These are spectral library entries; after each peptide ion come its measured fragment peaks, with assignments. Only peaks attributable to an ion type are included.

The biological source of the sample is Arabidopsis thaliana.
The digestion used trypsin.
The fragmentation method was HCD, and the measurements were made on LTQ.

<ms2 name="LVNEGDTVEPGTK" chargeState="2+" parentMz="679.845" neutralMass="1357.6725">
<mz_values>1245.589 1146.529 1129.505 1032.482 903.440 846.419 731.392 630.343 531.279 513.266 416.140 402.234 384.225 327.202 248.160 244.092 226.082 216.098 214.118 213.159 185.164 147.113 129.102 102.055</mz_values>
<intensity_values>27 304 32 54 182 54 58 46 69 49 22 455 31 75 52 136 57 83 35 544 999 59 80 42</intensity_values>
<annotation>"y12" "y11" "y11-NH3" "y10" "y9" "y8" "y7" "y6" "y5" "b5" "int(NEGD)" "y4" "y4-H2O" "b3" "y2" "int(NE)" "int(NE-H2O)" "int(NE-CO)" "int(VN)" "b2" "a2" "y1" "y1-H2O" "immonium E"</annotation>
</ms2>
Posterior probability: 99%

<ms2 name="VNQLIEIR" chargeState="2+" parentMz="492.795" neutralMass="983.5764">
<mz_values>885.510 771.471 754.448 643.413 530.328 417.244 377.232 342.176 325.149 288.202 214.118 197.092 186.123 175.119 102.055 101.071</mz_values>
<intensity_values>277 709 143 876 999 529 284 276 194 713 424 292 140 620 224 412</intensity_values>
<annotation>"y7" "y6" "y6-NH3" "y5" "y4" "y3" "y6-H2O++" "b3" "b3-NH3" "y2" "b2" "b2-NH3" "a2" "y1" "immonium E" "immonium Q"</annotation>
</ms2>
Posterior probability: 99%